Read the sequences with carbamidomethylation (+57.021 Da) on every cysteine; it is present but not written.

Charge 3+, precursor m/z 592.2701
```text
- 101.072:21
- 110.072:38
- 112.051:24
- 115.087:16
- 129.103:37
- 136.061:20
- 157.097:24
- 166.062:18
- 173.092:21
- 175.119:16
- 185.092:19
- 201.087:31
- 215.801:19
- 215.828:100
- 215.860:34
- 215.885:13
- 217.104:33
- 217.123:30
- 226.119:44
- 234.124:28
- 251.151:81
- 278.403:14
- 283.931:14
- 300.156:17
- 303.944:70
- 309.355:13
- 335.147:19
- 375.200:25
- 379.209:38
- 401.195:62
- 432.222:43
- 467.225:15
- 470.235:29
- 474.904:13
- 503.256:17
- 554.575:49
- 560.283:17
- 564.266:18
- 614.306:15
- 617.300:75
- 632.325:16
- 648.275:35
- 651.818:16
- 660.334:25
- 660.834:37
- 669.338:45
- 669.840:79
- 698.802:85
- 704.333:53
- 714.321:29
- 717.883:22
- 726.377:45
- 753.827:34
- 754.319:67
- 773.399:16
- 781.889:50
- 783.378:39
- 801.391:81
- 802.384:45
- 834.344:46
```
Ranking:
- IHQPQAHEGEPSECR (90%)
PTMs: only the fixed ones; Calculated monoisotopic mass: 1773.7853 Da; Backbone bonds with an ion: 7 of 14; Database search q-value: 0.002; Order taken from the database: P4-E8, G9-E10, P11-E13
Matched peaks:
imm(Q) 101.07
imm(H) 110.07
y1 175.12
b2 251.15
y2 335.15
b3 379.21
y14^3 554.58
b10^2 564.27
y5 648.28
y12^2 698.80
y13-H2O^2 753.83
y13-NH3^2 754.32
y7 834.34

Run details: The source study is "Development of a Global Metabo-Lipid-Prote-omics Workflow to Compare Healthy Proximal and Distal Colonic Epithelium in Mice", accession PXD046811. The biological material was derived from Mus musculus. Experimental condition: genotype: wild type; health: healthy. Digestion: trypsin. Peptides were fragmented with HCD and the spectra were recorded on Q Exactive HF-X.